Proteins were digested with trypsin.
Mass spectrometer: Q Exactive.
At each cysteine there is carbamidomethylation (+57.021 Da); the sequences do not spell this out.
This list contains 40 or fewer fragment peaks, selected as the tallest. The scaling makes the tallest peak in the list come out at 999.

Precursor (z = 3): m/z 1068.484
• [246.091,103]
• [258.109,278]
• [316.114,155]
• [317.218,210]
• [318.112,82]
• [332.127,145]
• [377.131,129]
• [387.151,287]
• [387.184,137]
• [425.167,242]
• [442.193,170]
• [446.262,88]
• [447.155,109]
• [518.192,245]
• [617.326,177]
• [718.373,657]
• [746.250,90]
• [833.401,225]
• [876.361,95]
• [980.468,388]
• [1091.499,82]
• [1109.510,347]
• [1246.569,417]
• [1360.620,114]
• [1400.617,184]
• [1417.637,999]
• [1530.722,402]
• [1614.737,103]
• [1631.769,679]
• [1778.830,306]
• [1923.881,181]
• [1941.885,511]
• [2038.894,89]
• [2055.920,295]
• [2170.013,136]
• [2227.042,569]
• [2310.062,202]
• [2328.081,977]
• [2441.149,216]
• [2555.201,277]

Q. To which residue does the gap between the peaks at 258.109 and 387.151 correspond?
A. Taking the difference yields 129.042, in agreement with glutamate (E), residue mass 129.043.

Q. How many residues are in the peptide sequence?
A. Length: 29 residues.

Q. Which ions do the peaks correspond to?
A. y3 +GLK 317.22; y4 +E 446.26; y6 +GN 617.33; y7 +T 718.37; y8 +D 833.40; y9 +F 980.47; y10 +E 1109.51; y11 +H 1246.57; y12 +N 1360.62; y13 +G 1417.64; y14 +L 1530.72; y15 +T 1631.77; y16 +F 1778.83; y17 +Y 1941.89; y19 +ID 2170.01; y20 +G 2227.04; y21 +T 2328.08; y22 +I 2441.15; y23 +N 2555.20; b3 +ADA 258.11; b4 +E 387.15; b5 +M 518.19; b8 +MNI 876.36; y10-H2O 1091.50; y13-NH3 1400.62; y15-NH3 1614.74; y17-H2O 1923.88; y21-H2O 2310.06; b7-NH3 746.25; internal-MN 246.09; internal-DAE 316.11; internal-AEM 332.13; internal-MMN 377.13; internal-DAEM 447.16

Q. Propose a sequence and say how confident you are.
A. ADAEMMNITGIDYFTLGNHEFDTGNEGLK (confident, 99%)

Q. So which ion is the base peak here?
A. The m/z 1417.637 peak is y13, meaning the last 13 residues (GNHEFDTGNEGLK), charge 1+.

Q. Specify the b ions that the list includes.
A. b3, b4, b5 and b8.

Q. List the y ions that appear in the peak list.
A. y3, y4, y6, y7, y8, y9, y10, y11, y12, y13, y14, y15, y16, y17, y19, y20, y21, y22 and y23.